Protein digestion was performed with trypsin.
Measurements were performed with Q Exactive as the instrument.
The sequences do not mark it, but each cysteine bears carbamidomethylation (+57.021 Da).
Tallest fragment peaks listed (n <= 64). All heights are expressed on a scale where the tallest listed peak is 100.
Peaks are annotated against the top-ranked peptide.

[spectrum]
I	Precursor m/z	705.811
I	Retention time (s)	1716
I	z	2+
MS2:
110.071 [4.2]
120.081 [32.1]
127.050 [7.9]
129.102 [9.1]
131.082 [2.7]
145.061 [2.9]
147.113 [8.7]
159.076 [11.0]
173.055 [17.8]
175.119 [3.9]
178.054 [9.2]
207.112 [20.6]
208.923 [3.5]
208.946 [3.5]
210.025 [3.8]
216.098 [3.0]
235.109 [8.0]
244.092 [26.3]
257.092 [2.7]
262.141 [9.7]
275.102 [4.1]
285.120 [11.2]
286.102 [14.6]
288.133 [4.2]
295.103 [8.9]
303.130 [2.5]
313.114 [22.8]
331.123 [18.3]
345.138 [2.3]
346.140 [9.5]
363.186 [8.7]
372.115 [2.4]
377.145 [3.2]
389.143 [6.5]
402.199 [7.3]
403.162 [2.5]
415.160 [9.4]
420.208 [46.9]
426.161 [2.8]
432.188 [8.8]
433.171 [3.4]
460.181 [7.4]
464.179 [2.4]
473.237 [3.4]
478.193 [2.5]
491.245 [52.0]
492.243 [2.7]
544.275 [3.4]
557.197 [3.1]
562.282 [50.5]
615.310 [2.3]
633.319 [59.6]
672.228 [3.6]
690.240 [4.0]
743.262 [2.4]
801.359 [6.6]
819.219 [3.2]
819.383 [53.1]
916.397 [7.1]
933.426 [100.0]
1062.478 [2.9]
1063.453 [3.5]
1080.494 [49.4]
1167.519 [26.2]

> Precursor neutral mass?
Mass (neutral) 1409.607 Da, computed as (m/z − 1.00728) × 2.

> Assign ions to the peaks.
120.081 = imm. F; 129.102 = y(1)-H2O+; 131.082 = internal-AS-CO; 145.061 = a(2)+; 147.113 = y(1)+; 159.076 = internal-AS; 173.055 = b(2)+; 207.112 = internal-SF-CO; 216.098 = a(3)+; 235.109 = internal-SF; 244.092 = b(3)+; 262.141 = y(2)+; 303.130 = a(4)+; 313.114 = b(4)-H2O+; 331.123 = b(4)+; 345.138 = internal-AGTD; 363.186 = y(3)+; 377.145 = internal-FND; 402.199 = y(4)-H2O+; 420.208 = y(4)+; 460.181 = b(5)-H2O+; 464.179 = internal-SFND; 473.237 = y(5)-H2O+; 478.193 = b(5)+; 491.245 = y(5)+; 544.275 = y(6)-H2O+; 562.282 = y(6)+; 615.310 = y(7)-H2O+; 633.319 = y(7)+; 690.240 = b(7)-NH3+; 819.383 = y(9)+; 916.397 = y(10)-NH3+; 933.426 = y(10)+; 1062.478 = y(11)-H2O+; 1080.494 = y(11)+; 1167.519 = y(12)+

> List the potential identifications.
GDASFNDAAAAGTDK, probability 0.99

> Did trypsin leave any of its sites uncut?
No.

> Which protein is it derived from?
ABC transporter substrate-binding protein (RAM_04365, A0A9R0NRM1), residues 82 to 96.

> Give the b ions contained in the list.
b2, b3, b4 and b5.

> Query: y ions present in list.
y1, y2, y3, y4, y5, y6, y7, y9, y10, y11 and y12.